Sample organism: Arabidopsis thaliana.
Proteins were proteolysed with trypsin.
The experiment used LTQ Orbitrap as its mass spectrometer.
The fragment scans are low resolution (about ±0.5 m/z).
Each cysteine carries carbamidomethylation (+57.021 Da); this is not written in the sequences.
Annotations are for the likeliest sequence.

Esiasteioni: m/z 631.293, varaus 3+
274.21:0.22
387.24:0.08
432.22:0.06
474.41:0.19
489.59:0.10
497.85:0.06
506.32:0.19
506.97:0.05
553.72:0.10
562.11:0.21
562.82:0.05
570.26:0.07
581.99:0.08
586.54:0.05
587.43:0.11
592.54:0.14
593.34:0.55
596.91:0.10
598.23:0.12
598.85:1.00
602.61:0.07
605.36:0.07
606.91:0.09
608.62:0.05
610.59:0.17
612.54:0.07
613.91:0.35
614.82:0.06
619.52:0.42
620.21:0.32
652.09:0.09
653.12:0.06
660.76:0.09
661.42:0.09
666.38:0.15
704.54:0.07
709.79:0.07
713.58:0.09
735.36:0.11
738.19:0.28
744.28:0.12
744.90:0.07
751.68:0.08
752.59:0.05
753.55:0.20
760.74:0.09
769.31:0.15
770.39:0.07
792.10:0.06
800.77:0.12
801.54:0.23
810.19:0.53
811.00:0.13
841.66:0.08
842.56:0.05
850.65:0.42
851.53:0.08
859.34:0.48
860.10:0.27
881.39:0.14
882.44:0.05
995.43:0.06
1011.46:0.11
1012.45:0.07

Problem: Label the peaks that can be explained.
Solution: y(2) (274.21) | y(3) (387.24) | y(4) (474.41) | y(8)^2 (506.32) | y(9)^2 (570.26) | b(11)-98^2 (596.91) | parent-98^3 (598.85) | y(10)^2 (613.91) | b(12)-98^2 (660.76) | b(6) (666.38) | b(13)-98^2 (704.54) | b(12)^2 (709.79) | b(7)-18 (735.36) | b(13)-18^2 (744.28) | b(13)^2 or b(7) (753.55) | y(6) (769.31) | y(6) 13C (770.39) | b(14)^2 (810.19) | b(15)-18^2 (850.65) | b(15)^2 (859.34) | b(8) (881.39) | b(8) 13C (882.44) | b(9) (995.43) | y(8) (1011.46) | y(8) 13C (1012.45)

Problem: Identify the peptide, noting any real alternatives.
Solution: HLEASQSQNQS[Phospho]QSIVR
Match confidence: 99%

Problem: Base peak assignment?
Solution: What appears at m/z 598.85 is parent-98^3, namely the whole peptide after loss of phosphoric acid.

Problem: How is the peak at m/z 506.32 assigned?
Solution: m/z 506.32 represents y(8)^2, namely the last 8 residues (NQSQSIVR), charge 2+.

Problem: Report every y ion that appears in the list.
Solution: y2, y3, y4, y6, y8, y9 and y10.